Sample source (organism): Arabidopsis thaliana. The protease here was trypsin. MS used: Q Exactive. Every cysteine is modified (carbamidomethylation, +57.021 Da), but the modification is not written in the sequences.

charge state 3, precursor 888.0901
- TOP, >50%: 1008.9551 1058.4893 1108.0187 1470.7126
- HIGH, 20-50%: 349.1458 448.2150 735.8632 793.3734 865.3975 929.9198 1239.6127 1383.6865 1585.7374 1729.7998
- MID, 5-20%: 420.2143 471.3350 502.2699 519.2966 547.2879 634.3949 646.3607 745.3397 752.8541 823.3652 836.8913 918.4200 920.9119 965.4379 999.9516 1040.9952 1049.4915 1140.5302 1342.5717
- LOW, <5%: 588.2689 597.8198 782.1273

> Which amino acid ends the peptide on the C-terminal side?
K, that is, lysine.

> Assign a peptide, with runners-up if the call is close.
AYNVVVSAEGSN(+0.98)SGSGSSSSEAYKVPK
Confidence in the match: almost certain

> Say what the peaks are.
349.1458 b3
448.2150 b4
471.3350 y4
519.2966 a5
547.2879 b5
634.3949 y5
646.3607 b6
735.8632 y15++
793.3734 y16++
836.8913 y17++
865.3975 y18++
920.9119 y19-H2O++
929.9198 y19++
965.4379 y20++
999.9516 y21-H2O++
1008.9551 y21++
1049.4915 y22-H2O++
1058.4893 y22++
1108.0187 y23++
1239.6127 y12
1383.6865 y14
1470.7126 y15
1585.7374 y16
1729.7998 y18

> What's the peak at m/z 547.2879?
The signal at m/z 547.2879 is annotated b5: the first 5 residues (AYNVV), charge 1+.